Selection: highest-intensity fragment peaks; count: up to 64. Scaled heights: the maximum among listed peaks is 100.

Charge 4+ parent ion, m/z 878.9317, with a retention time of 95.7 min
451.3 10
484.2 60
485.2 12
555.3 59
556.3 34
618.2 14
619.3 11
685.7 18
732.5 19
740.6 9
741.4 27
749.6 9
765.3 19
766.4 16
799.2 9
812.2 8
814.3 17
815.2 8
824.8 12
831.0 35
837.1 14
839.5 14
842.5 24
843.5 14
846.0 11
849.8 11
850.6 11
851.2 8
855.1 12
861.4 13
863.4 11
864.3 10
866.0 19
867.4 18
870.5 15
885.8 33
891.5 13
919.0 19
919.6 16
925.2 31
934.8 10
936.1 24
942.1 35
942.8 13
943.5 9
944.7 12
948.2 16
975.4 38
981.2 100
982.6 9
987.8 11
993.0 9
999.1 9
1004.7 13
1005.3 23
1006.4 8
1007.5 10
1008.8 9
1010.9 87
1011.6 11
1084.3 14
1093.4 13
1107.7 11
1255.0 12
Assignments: y4 = 484.2; y5 = 555.3; y7 = 741.4; y8 = 842.5; y17(2+) = 943.5; b3 = 618.2; b4 = 765.3; b6 = 1007.5; b14(2+) = 942.1; b15(2+) = 993.0; b5-17 = 861.4; y4 M+1 = 485.2; y8 M+1 = 843.5
Candidates:
  (+304.21)-NQAFIEM(+15.99)NTEEAANTM(+15.99)VNYYTSVAPVLR - 90%
Modified residues: a TMTpro tag on the N-terminus, oxidation on M7 and oxidation on M16 | Chemical formula: C146[13C]7H239N37[15N]2O51S2 | Theoretical neutral mass: 3511.6924 Da | Mass error: +1.5 ppm | Protein: Polypyrimidine tract-binding protein 1 (Ptbp1, P17225) | Location: 94-121 | Organism: Mus musculus

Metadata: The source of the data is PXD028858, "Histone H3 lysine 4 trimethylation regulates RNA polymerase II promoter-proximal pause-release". The material is from Mus musculus. Sample details: strain: E14 embryonic stem cells, DPY30-mAID; material: cells; extract: immunoprecipitate; mixed conditions: vehicle (DMSO) 0 h and auxin 8 h; anti-RNA polymerase II and IgG control pull-downs. The digesting enzyme was trypsin. Measured on Orbitrap Fusion Lumos (CID). Fragment tolerance: 0.5 m/z.